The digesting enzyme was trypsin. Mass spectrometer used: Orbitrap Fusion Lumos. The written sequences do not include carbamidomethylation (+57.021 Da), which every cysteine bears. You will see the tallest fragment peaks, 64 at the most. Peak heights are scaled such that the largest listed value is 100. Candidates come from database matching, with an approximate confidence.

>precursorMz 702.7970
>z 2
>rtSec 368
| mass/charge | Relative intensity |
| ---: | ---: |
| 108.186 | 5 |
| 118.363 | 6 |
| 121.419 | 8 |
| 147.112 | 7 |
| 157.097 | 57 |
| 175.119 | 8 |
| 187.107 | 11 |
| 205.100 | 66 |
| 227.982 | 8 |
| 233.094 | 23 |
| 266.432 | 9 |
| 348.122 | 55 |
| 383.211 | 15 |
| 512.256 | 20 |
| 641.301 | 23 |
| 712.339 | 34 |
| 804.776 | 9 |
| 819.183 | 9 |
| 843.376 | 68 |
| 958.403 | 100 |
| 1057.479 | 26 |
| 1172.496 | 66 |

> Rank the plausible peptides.
TMDVDMAEEHAR, 99%

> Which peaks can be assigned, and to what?
y1: 175.119
a2: 205.100
b2: 233.094
b3: 348.122
y3: 383.211
y4: 512.256
y5: 641.301
y6: 712.339
y7: 843.376
y8: 958.403
y9: 1057.479
y10: 1172.496